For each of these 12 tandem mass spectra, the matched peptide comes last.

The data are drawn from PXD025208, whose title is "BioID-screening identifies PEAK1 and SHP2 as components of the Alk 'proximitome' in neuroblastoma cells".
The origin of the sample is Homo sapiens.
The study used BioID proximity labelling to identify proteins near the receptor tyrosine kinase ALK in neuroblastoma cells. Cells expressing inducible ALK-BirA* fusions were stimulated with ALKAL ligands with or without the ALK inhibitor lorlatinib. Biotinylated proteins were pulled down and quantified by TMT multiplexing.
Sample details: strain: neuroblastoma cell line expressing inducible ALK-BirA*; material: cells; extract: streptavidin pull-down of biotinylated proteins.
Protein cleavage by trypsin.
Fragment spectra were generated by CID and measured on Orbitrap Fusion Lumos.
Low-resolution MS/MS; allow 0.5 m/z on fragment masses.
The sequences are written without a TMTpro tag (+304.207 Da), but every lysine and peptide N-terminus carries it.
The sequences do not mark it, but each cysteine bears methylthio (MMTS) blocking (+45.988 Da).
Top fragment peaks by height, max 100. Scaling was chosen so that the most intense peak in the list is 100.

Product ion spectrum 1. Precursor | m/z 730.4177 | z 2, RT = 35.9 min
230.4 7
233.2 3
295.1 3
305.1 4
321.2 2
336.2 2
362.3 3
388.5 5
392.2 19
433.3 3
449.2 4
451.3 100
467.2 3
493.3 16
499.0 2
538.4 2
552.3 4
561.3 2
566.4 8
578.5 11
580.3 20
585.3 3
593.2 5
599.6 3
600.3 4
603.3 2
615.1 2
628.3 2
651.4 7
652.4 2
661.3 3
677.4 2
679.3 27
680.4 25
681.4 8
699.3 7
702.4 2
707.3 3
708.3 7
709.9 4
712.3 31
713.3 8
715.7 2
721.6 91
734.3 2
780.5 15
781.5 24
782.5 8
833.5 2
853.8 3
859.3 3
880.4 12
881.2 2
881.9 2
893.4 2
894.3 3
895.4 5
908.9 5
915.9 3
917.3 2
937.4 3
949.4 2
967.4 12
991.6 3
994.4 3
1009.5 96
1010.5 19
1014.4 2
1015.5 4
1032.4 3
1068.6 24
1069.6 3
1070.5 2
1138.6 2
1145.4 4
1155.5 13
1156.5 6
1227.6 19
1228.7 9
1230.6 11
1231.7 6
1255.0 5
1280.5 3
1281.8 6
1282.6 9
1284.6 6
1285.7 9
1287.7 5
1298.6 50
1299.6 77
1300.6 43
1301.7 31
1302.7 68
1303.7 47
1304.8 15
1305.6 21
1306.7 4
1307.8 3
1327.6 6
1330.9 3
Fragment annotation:
y(1) +K 451.3
y(2) +D 566.4
y(3) +N 680.4
y(4) +T 781.5
y(5) +V 880.4
y(6) +S 967.4
y(7) +T 1068.6
b(1) +S 392.2
b(2) +T 493.3
b(3) +S 580.3
b(4) +V 679.3
b(5) +T 780.5
b(7) +ND 1009.5
y(1)-H2O 433.3
b(7)-H2O 991.6
a(3) 552.3
a(4) 651.4
precursor-H2O++ 721.6
y(3) isotope 681.4
y(4) isotope 782.5
b(7) isotope 1010.5
y(7) isotope 1069.6
Shortlist:
1) STSVTNDK: secure
Matched intensity: 44% | Precursor neutral mass: 1458.821 Da

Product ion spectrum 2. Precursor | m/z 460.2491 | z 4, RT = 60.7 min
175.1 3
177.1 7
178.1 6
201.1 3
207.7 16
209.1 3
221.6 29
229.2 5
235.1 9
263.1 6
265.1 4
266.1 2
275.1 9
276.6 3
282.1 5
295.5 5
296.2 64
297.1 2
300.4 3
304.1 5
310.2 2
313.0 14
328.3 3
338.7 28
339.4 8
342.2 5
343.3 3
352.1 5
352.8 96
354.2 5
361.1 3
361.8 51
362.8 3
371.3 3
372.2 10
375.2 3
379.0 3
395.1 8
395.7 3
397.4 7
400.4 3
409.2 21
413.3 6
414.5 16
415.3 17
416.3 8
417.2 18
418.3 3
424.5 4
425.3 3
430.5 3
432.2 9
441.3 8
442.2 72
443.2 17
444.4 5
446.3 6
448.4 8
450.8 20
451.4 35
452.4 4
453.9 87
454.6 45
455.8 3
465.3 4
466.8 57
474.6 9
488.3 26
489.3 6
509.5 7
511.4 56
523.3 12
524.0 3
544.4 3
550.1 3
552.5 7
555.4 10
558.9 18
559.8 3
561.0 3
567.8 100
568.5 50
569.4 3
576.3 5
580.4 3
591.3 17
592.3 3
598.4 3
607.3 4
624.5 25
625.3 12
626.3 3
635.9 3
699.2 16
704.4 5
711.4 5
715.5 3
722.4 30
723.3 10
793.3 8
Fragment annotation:
y(1) +R 175.1
y(2) +E 304.1
y(3) +I 417.2
y(4) +A 488.3
y(5) +H 625.3
y(6) +P 722.4
y(6)++ 361.8
y(7) +A 793.3
y(8)++ +I 453.9
y(9)++ +D 511.4
y(10)++ +L 567.8
y(11)++ +L 624.5
b(1) +H 442.2
b(1)++ 221.6
b(2) +C 591.3
b(2)++ 296.2
b(3) +L 704.4
b(4)++ +L 409.2
b(5)++ +D 466.8
b(6)++ +I 523.3
b(3)++ or y(6)-H2O++ 352.8
b(7)++ or y(10)-H2O++ 558.9
y(3) isotope 418.3
b(1) isotope 443.2
y(4) isotope 489.3
b(2) isotope 592.3
y(5) isotope 626.3
y(6) isotope 723.3
Shortlist:
1) HCLLDIAPHAIER: secure
Matched intensity: 61% | Precursor neutral mass: 1836.967 Da

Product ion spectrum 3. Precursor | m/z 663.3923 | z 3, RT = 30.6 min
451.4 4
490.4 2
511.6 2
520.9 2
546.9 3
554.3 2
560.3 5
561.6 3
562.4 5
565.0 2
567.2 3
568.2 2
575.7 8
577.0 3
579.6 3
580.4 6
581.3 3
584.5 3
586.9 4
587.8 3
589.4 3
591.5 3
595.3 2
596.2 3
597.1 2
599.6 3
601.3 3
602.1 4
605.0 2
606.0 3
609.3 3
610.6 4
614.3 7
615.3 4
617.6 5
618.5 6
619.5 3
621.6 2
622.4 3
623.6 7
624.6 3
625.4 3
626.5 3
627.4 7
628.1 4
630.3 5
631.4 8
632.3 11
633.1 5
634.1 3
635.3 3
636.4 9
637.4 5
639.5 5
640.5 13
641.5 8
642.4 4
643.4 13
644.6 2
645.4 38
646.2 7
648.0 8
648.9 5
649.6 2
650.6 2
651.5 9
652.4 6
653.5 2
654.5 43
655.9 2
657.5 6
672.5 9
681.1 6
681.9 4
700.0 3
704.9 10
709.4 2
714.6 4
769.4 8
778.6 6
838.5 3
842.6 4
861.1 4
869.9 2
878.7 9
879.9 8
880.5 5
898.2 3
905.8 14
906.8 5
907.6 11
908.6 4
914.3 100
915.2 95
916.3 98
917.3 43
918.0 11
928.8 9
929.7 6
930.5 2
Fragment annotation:
y(2) +EK 580.4
y(3) +E 709.4
y(4) +E 838.5
b(5)++ 640.5
b(6)++ +E 704.9
b(5)-H2O++ 631.4
y(2) isotope 581.3
Shortlist:
1) QKREEEEK: probable
Matched intensity: 5% | Precursor neutral mass: 1987.155 Da

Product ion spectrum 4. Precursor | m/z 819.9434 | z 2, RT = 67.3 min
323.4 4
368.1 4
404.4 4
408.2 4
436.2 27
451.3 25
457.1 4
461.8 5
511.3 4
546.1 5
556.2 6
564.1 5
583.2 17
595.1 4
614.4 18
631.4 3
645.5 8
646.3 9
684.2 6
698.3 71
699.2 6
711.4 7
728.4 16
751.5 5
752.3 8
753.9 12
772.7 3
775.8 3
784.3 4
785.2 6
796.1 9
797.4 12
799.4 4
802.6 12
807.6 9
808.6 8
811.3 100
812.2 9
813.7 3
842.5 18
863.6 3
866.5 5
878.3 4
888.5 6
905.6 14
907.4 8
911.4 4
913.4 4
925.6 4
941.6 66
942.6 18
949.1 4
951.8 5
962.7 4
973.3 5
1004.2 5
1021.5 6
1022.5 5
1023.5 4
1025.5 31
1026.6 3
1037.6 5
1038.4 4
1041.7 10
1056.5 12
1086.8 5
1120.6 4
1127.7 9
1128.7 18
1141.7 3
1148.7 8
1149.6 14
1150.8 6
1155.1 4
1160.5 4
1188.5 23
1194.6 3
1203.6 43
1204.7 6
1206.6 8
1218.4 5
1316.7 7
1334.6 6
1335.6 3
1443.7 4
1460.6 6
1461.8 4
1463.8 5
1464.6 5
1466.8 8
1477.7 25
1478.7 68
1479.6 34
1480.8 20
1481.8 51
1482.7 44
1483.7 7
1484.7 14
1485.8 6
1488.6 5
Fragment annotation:
y(1) +K 451.3
y(2) +Y 614.4
y(3) +N 728.4
y(4) +N 842.5
y(5) +V 941.6
y(6) +D 1056.5
y(7) +F 1203.6
b(1) +M 436.2
b(3) +FD 698.3
b(4) +V 797.4
b(5) +N 911.4
b(6) +N 1025.5
b(7) +Y 1188.5
y(3)-NH3 711.4
a(1) 408.2
precursor-H2O++ 811.3
b(3) isotope 699.2
y(5) isotope 942.6
b(6) isotope 1026.6
y(7) isotope 1204.7
Shortlist:
1) MFDVNNYK: secure
Matched intensity: 42% | Precursor neutral mass: 1637.872 Da

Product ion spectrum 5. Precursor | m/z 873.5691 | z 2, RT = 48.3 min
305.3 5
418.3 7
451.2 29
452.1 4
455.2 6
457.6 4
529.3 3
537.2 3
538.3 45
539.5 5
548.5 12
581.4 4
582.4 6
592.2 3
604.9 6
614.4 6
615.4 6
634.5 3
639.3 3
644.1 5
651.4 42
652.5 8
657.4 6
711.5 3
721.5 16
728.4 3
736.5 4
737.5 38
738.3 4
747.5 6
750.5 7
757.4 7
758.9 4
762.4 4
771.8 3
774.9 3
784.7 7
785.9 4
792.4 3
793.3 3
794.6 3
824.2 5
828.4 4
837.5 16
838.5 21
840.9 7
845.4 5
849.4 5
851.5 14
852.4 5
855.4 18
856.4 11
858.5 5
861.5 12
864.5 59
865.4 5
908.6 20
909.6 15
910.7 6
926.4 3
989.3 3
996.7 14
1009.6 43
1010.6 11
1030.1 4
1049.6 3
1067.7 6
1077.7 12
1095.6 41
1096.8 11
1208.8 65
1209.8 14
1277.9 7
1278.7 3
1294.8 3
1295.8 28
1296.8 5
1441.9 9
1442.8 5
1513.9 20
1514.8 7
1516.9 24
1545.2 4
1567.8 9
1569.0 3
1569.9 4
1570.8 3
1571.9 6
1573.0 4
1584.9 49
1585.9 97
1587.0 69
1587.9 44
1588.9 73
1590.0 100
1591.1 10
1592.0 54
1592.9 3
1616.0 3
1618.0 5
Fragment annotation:
y(1) +K 451.2
y(2) +S 538.3
y(3) +L 651.4
y(4) +V 750.5
y(5) +S 837.5
y(6) +A 908.6
y(7) +T 1009.6
b(1) +K 737.5
b(2) +T 838.5
b(3) +A 909.6
b(4) +S 996.7
b(5) +V 1095.6
b(5)++ 548.5
b(6) +L 1208.8
b(7) +S 1295.8
b(5)-H2O 1077.7
b(7)-H2O 1277.9
a(5) 1067.7
precursor-H2O++ 864.5
y(1) isotope 452.1
y(2) isotope 539.5
y(3) isotope 652.5
b(1) isotope 738.3
b(3) isotope 910.7
y(7) isotope 1010.6
b(5) isotope 1096.8
b(6) isotope 1209.8
b(7)-H2O isotope 1278.7
b(7) isotope 1296.8
Shortlist:
1) KTASVLSK: secure
Matched intensity: 41% | Precursor neutral mass: 1745.124 Da

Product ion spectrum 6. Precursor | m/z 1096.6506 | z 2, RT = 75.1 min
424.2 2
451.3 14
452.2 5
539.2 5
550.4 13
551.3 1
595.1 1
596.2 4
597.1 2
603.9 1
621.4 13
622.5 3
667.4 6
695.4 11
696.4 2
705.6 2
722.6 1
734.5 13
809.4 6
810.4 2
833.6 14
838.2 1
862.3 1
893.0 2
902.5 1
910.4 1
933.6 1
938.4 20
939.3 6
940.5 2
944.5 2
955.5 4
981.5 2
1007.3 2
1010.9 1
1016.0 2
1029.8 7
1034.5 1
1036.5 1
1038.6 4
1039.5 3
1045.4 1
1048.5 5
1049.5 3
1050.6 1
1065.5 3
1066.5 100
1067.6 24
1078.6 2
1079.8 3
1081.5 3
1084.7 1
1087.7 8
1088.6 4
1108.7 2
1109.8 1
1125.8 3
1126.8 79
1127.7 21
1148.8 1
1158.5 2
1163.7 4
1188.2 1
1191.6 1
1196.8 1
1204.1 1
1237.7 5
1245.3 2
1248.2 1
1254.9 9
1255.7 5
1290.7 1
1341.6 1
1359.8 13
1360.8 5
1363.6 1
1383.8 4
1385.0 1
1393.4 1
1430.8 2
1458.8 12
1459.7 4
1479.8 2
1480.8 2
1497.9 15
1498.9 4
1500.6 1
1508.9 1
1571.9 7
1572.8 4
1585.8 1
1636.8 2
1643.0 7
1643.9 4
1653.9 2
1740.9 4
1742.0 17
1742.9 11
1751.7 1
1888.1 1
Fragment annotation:
y(1) +K 451.3
y(2) +V 550.4
y(3) +A 621.4
y(4) +L 734.5
y(5) +V 833.6
y(7) +PV 1029.8
y(8) +P 1126.8
y(9) +Q 1254.9
y(10) +E 1383.8
y(11) +N 1497.9
y(13) +GV 1653.9
y(14) +S 1740.9
b(2) +FS 539.2
b(4) +GV 695.4
b(5) +N 809.4
b(6) +E 938.4
b(7) +Q 1066.5
b(8) +P 1163.7
b(10) +PV 1359.8
b(11) +V 1458.8
b(12) +L 1571.9
b(13) +A 1643.0
b(14) +V 1742.0
y(9)-NH3 1237.7
b(7)-H2O 1048.5
a(4) 667.4
a(7) 1038.6
a(11) 1430.8
precursor-H2O++ 1087.7
y(2) isotope 551.3
y(3) isotope 622.5
b(4) isotope 696.4
b(5) isotope 810.4
b(6) isotope 939.3
b(7) isotope 1067.6
y(8) isotope 1127.7
y(9) isotope 1255.7
b(10) isotope 1360.8
y(10) isotope 1385.0
b(11) isotope 1459.7
y(11) isotope 1498.9
b(12) isotope 1572.8
b(13) isotope 1643.9
b(14) isotope 1742.9
Shortlist:
1) FSGVNEQPPVVLAVK: secure
Matched intensity: 84% | Precursor neutral mass: 2191.287 Da

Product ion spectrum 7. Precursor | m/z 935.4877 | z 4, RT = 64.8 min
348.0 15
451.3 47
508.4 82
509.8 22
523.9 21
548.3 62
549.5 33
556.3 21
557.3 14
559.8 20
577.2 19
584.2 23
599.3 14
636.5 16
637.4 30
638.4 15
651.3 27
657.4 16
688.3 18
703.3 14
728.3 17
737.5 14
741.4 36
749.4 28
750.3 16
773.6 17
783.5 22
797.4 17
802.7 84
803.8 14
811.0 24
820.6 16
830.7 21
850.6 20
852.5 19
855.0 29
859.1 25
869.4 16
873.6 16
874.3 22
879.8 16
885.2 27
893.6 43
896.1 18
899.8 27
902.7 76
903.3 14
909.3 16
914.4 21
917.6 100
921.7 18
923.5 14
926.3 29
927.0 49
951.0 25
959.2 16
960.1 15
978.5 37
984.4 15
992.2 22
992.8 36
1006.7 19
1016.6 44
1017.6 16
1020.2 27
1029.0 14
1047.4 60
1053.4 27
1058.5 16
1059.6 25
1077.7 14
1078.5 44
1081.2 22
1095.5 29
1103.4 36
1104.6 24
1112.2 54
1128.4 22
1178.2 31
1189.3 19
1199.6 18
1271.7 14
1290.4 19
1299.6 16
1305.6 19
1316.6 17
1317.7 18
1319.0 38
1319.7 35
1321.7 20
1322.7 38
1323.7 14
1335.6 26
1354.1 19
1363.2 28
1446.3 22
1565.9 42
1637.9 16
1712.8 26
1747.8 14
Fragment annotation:
y(1) +K 451.3
y(2) +G 508.4
y(3) +E 637.4
y(8)++ 802.7
y(9)++ +L 859.1
y(10)++ +S 902.7
y(13)++ +TST 1047.4
y(18)++ 1319.0
y(18)+++ 879.8
b(7) 1016.6
b(14) 1747.8
b(4)-NH3 657.4
b(18)-H2O++ 1059.6
b(6) or b(15)++ 917.6
b(21)++ or a(10) 1271.7
y(3) isotope 638.4
b(7) isotope 1017.6
Shortlist:
1) QGSPDQVSPVSEMTSTSLYQDKQEGK: secure
Matched intensity: 27% | Precursor neutral mass: 3737.922 Da

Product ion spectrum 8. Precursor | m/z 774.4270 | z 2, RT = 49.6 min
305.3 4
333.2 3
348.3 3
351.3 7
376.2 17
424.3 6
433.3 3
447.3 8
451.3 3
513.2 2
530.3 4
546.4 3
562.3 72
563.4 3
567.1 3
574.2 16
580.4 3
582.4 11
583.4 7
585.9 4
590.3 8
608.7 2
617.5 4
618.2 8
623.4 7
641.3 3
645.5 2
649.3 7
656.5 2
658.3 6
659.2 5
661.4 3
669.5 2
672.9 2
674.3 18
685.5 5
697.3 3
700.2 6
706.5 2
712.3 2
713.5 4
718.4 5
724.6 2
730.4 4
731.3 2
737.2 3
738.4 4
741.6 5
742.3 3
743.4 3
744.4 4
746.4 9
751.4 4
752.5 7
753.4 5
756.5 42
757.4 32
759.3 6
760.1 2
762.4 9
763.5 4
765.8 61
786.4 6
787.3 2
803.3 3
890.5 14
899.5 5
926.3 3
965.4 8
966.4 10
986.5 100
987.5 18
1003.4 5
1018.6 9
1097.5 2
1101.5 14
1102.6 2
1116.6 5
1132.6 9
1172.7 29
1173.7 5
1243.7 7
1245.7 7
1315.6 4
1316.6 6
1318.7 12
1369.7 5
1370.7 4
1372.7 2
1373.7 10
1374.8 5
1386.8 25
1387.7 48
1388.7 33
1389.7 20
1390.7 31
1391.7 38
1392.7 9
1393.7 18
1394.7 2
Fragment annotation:
y(4) 530.3
y(5) +Q 658.3
y(6) +Q 786.4
y(7) +L 899.5
y(8) +S 986.5
y(9) +D 1101.5
y(10) +A 1172.7
b(1) +A 376.2
b(2) +A 447.3
b(3) +D 562.3
b(4) +S 649.3
b(5) +L 762.4
b(6) +Q 890.5
b(7) +Q 1018.6
b(8) +N 1132.6
b(9) +L 1245.7
b(10) +Q 1373.7
y(4)-NH3 513.2
y(5)-NH3 641.3
b(5)-H2O 744.4
a(1) 348.3
precursor-H2O++ 765.8
b(3) isotope 563.4
b(5) isotope 763.5
y(6) isotope 787.3
y(8) isotope 987.5
y(9) isotope 1102.6
y(10) isotope 1173.7
b(10) isotope 1374.8
Shortlist:
1) AADSLQQNLQR: secure
Matched intensity: 42% | Precursor neutral mass: 1546.839 Da

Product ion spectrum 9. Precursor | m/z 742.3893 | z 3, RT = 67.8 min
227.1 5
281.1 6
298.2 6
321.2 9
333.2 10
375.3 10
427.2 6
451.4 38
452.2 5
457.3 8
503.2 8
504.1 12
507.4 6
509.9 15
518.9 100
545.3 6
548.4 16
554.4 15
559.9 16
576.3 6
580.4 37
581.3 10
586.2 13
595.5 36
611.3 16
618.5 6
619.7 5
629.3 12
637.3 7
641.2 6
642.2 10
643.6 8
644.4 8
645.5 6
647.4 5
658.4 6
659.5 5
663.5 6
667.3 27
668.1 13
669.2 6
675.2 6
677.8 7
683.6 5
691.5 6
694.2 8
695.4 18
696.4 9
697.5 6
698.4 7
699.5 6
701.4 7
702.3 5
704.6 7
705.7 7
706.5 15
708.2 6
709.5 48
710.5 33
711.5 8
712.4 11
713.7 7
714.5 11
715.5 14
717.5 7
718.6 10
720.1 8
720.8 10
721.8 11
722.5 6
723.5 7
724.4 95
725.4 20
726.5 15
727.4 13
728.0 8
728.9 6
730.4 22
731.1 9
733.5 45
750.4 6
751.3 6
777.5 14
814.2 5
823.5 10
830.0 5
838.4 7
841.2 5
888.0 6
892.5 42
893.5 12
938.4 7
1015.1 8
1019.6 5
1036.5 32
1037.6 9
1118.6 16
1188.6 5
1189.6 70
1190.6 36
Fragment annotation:
y(1) +K 451.4
y(2) +E 580.4
y(3) +E 709.5
y(4) +E 838.4
y(6) +PT 1036.5
y(6)++ 518.9
y(7)++ +A 554.4
y(9)++ +PE 667.3
b(4) 777.5
b(5) +D 892.5
b(7) +PE 1118.6
b(7)++ 559.9
b(8) +A 1189.6
b(8)++ 595.5
b(10)++ +PT 694.2
b(12)++ +EE 823.5
b(13)++ +E 888.0
y(3)-H2O 691.5
y(6)-NH3 1019.6
y(1) isotope 452.2
y(2) isotope 581.3
b(5) isotope 893.5
y(6) isotope 1037.6
b(8) isotope 1190.6
Shortlist:
1) MIEVDPEAPTEEEK: secure
Matched intensity: 43% | Precursor neutral mass: 2224.146 Da

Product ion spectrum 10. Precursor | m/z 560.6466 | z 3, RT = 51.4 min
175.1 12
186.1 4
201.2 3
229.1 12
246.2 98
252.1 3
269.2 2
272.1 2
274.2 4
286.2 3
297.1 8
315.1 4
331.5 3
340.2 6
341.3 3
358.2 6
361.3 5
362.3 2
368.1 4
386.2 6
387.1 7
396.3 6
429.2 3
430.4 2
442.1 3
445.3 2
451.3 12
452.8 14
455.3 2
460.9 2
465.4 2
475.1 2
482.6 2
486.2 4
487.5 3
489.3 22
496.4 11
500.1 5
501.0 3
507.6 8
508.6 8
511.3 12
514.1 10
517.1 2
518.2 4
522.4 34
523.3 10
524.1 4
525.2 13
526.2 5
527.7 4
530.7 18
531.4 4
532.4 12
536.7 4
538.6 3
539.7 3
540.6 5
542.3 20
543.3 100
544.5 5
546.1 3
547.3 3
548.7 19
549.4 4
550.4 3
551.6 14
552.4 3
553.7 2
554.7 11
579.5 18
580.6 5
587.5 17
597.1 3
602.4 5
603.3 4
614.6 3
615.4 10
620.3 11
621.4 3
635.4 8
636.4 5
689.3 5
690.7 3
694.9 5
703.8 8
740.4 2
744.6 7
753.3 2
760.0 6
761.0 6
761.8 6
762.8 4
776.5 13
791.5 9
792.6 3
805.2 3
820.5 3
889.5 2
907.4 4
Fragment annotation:
y(1) +R 175.1
y(2) +V 274.2
y(3) +S 361.3
y(4) +Q 489.3
y(5) +L 602.4
y(6) +S 689.3
y(7) +S 776.5
y(8) +I 889.5
b(5) 791.5
b(6)++ +I 452.8
b(7)++ +S 496.4
b(9)-H2O++ 587.5
precursor-H2O+++ 554.7
b(5) isotope 792.6
Shortlist:
1) ASQAEISSLQSVR: probable
Matched intensity: 16% | Precursor neutral mass: 1678.918 Da

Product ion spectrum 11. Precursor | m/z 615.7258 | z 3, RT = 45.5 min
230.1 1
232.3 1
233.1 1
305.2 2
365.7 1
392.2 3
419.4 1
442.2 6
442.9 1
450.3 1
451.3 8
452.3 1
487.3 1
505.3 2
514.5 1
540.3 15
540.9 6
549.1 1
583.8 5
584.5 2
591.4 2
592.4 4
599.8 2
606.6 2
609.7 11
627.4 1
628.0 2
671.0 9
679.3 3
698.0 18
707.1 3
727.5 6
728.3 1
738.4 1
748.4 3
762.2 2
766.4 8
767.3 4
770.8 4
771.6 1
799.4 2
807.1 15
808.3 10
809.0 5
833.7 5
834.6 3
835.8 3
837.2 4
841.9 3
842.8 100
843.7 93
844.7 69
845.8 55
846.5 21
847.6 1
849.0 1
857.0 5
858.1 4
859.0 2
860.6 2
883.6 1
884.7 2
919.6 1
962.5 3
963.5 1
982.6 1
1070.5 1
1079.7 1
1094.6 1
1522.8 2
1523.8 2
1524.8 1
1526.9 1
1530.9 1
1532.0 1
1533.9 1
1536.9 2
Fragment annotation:
y(1) +K 451.3
y(4)++ +PVK 540.3
y(5)++ +S 583.8
y(7)++ +SS 671.0
y(8)++ +L 727.5
b(1) +S 392.2
b(3) +LS 592.4
b(4) +S 679.3
b(5) +S 766.4
b(7) +PV 962.5
b(8)++ +K 698.0
b(5)-H2O 748.4
precursor-H2O+++ 609.7
y(1) isotope 452.3
b(5) isotope 767.3
b(7) isotope 963.5
Shortlist:
1) SLSSSPVKK: secure
Matched intensity: 18% | Precursor neutral mass: 1844.156 Da

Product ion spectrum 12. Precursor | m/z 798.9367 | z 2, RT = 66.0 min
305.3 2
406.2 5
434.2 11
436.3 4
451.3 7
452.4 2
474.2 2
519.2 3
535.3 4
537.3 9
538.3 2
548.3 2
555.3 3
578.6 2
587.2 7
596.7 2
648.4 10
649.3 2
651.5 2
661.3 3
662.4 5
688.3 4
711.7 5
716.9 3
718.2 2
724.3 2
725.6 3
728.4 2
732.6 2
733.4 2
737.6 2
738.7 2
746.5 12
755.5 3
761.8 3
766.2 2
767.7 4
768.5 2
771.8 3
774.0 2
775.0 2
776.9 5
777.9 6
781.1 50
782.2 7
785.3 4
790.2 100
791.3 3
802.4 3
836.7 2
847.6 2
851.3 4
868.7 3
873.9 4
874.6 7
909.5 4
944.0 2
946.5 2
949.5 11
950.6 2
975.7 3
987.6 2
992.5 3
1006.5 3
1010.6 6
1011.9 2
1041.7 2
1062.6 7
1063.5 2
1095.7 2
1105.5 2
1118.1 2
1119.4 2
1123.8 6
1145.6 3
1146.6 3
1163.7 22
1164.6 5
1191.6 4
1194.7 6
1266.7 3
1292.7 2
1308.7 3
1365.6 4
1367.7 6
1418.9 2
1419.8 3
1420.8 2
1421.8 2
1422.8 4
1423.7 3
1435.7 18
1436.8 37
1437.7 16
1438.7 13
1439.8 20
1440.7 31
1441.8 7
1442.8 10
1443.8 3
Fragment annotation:
y(4) 474.2
y(6) +TL 688.3
y(7) +N 802.4
y(8) +F 949.5
y(9) +L 1062.6
y(10) +T 1163.7
b(1) +E 434.2
b(2) +T 535.3
b(3) +L 648.4
b(5) +FN 909.5
b(6) +T 1010.6
b(7) +L 1123.8
b(8) +A 1194.7
b(9) +N 1308.7
b(10) +N 1422.8
y(10)-H2O 1145.6
y(10)-NH3 1146.6
b(6)-H2O 992.5
a(1) 406.2
precursor-H2O++ 790.2
b(3) isotope 649.3
y(8) isotope 950.6
y(9) isotope 1063.5
y(10) isotope 1164.6
b(10) isotope 1423.7
Shortlist:
1) ETLFNTLANNR: secure
Matched intensity: 35% | Precursor neutral mass: 1595.859 Da